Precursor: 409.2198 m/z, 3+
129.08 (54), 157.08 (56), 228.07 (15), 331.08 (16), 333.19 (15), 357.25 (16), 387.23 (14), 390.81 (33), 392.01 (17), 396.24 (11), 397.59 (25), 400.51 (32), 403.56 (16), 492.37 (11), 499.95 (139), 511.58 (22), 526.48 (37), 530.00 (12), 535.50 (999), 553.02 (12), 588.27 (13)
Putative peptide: GVAGSATALDAHR, probability 90%
Calculated mass: 1224.6211 Da
Mass error: +13.4 ppm
Matched intensity: 76%
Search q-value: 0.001
Measured neutral mass: 1224.638 Da
Residues the ladder does not order: G1-V2, G4-R13
Labelled peaks: y11^2+ 535.50, y10^2+ 499.95, a2 129.08

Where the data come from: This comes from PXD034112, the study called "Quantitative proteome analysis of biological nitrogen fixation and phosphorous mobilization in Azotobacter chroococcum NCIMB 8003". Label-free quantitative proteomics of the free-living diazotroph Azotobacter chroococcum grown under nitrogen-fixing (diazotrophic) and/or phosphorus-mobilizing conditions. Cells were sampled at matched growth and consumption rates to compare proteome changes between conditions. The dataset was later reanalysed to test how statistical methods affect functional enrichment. Sample conditions: organism: Azotobacter chroococcum; strain: NCIMB 8003; material: cells. The digest was prepared with trypsin. How were the spectra acquired? On Orbitrap Fusion, using CID. Expect fragment mass errors of up to 0.5 m/z.